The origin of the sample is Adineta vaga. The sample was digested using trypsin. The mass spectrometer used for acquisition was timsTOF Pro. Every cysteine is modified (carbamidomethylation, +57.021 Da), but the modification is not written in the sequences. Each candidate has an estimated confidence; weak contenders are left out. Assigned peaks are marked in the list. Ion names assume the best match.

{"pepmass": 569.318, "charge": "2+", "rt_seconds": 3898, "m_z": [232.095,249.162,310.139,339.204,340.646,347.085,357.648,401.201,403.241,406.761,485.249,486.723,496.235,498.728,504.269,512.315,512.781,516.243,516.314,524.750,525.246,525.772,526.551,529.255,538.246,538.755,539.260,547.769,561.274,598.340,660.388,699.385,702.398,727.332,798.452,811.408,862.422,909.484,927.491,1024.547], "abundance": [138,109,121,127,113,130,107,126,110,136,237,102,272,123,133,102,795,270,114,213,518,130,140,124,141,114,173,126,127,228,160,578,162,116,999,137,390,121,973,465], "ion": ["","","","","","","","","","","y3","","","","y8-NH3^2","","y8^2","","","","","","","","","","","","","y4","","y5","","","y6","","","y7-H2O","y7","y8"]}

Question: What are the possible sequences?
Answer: IPEVTIYFR [99%]

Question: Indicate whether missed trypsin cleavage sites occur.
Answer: Count: 0.

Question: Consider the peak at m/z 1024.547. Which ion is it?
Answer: That's y8 at m/z 1024.547, in other words the last 8 residues (PEVTIYFR), charge 1+.